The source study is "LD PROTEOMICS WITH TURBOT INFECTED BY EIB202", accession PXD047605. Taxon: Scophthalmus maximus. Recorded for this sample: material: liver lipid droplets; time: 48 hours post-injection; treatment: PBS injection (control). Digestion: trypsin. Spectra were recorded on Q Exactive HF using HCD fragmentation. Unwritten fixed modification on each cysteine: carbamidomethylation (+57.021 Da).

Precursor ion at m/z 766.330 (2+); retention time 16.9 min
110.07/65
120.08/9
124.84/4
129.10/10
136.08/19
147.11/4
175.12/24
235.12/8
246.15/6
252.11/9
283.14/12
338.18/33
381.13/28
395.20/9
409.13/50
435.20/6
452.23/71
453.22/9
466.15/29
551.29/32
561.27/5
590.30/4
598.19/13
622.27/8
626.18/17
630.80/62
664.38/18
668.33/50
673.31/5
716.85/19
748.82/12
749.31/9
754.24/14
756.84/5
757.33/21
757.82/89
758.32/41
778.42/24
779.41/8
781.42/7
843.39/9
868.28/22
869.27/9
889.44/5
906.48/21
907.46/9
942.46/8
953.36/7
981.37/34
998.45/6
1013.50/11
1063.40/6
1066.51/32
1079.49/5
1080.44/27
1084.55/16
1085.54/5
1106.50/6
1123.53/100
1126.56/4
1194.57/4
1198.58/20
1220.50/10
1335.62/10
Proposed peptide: CQ(-17.03)HGCQNLVGGYR (75%)
Precursor neutral mass: 1530.645 Da
Annotated peaks:
m/z 110.07: immonium H
m/z 136.08: immonium Y
m/z 175.12: y1+
m/z 338.18: y2+
m/z 381.13: a3+
m/z 395.20: y3+
m/z 409.13: b3+
m/z 435.20: y4-NH3+
m/z 452.23: y4+
m/z 466.15: b4+
m/z 551.29: y5+
m/z 598.19: a5+
m/z 626.18: b5+
m/z 630.80: y11++
m/z 664.38: y6+
m/z 754.24: b6+
m/z 778.42: y7+
m/z 868.28: b7+
m/z 889.44: y8-NH3+
m/z 906.48: y8+
m/z 981.37: b8+
m/z 1063.40: b9-NH3+
m/z 1066.51: y9+
m/z 1080.44: b9+
m/z 1106.50: y10-NH3+
m/z 1123.53: y10+